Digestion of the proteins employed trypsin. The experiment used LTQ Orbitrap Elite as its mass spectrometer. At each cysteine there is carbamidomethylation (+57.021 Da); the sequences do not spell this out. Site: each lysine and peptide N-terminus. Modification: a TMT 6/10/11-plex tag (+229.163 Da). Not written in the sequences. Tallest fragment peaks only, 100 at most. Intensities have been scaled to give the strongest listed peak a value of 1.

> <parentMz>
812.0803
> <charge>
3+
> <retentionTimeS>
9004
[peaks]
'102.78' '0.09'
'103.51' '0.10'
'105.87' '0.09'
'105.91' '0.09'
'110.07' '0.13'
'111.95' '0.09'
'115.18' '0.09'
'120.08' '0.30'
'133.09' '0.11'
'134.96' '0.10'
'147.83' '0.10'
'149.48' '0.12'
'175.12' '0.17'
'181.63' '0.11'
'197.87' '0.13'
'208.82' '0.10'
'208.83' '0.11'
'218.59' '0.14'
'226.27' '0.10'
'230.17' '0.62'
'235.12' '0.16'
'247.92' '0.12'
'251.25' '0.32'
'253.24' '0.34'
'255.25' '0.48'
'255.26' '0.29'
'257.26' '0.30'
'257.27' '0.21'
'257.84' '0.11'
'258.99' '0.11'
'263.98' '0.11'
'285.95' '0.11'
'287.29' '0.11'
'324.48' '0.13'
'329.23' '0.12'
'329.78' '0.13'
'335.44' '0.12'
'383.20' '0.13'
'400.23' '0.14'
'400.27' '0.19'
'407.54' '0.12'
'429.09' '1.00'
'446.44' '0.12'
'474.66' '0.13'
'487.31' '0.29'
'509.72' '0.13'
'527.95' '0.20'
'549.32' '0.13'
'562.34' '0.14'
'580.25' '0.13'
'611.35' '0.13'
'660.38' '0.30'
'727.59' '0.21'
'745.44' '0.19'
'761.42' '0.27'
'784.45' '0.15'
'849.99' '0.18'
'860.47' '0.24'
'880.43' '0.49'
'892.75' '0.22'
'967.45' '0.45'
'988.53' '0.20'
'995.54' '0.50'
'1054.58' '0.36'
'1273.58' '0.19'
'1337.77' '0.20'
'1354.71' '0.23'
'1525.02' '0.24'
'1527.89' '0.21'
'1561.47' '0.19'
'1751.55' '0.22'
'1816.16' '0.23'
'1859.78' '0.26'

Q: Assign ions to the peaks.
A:
175.12,y1 +R
400.23,y3 +PQ
660.38,y5 +FL
761.42,y6 +T
995.54,y8 +PH
1354.71,y11 +FPD
400.27,b2 +AV
487.31,b3 +S
880.43,b6 +YDD
967.45,b7 +S
383.20,y3-NH3
110.07,immonium H
120.08,immonium F
230.17,whole tag

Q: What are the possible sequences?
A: AVSYDDSIFPDPHTFLPQR, probability 0.98

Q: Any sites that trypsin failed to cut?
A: Zero missed sites.

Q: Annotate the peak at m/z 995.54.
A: The identity of the m/z 995.54 peak is y8: the last 8 residues (PHTFLPQR), charge 1+.

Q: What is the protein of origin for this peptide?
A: Cytochrome P450 family 27 subfamily A member 3 (A0A3Q2EI31), residues 425 to 443; it is shared, with other genes numbering 1.

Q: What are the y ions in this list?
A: y1, y3, y5, y6, y8 and y11.